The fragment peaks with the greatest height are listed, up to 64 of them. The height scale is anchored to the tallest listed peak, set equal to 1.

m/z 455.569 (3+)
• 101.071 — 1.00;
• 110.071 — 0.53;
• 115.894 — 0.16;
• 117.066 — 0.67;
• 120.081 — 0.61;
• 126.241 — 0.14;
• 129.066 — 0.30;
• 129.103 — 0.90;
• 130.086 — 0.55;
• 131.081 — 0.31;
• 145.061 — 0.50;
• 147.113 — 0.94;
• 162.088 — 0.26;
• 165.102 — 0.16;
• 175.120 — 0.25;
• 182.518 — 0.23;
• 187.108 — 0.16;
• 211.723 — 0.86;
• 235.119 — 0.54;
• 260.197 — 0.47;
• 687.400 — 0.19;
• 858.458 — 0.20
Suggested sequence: SGQPHGNPGTATLK
Confidence: 0.90
Close rivals: nothing close
PTMs: none; Intensity explained: 65%; Bonds covered: 5 of 13; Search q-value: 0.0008; Protein match: Putative dipeptidase YkvY (ykvY, O31689); Species: Bacillus subtilis; Observed mass: 1363.685 Da; Stretches of unproven order: S1-G2, Q3-H5, G6-N7, P8-T12
Peak identities: [(101.071, "immonium Q"), (110.071, "immonium H"), (117.066, "a2"), (129.103, "y1-18"), (130.086, "y1-17"), (145.061, "b2"), (147.113, "y1"), (235.119, "int(PH)"), (260.197, "y2"), (687.400, "y7"), (858.458, "y9")]

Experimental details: This one is from Bacillus subtilis subsp. subtilis str. 168. Conditions of this sample: strain: 168. Protein cleavage by trypsin. Acquisition was done on Q Exactive.